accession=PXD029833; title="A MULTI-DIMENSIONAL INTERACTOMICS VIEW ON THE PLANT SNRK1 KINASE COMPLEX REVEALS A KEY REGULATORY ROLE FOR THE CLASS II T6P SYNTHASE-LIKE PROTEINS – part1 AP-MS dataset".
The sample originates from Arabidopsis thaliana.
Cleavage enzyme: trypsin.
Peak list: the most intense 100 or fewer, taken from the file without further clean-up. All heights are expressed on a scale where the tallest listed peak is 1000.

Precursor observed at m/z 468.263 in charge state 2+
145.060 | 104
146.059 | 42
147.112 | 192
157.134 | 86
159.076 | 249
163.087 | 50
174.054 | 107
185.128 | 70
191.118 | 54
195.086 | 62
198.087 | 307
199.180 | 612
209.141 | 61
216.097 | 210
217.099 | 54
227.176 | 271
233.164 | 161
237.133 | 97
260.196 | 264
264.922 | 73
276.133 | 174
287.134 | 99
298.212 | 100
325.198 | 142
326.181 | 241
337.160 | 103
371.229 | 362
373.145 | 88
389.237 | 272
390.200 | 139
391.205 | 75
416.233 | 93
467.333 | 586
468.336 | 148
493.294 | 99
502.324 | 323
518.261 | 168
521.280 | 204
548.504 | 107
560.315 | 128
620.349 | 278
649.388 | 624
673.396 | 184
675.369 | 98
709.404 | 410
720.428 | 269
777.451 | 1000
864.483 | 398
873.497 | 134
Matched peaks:
145.060,int(SG)
147.112,y1
159.076,b2
198.087,b3-H2O
216.097,b3
217.099,b3 iso1
260.196,y2
276.133,int(GAF)
287.134,b4
325.198,y5++
371.229,y3-H2O
389.237,y3
390.200,int(FIE)
391.205,int(FIE) iso1
502.324,y4
649.388,y5
720.428,y6
777.451,y7
864.483,y8
Peptide: ASGAFIELK (prob. 99%)
PTMs: none; Elemental formula: C43H70N10O13; Share of listed intensity explained: 52%; Backbone bonds with an ion: 8 of 8; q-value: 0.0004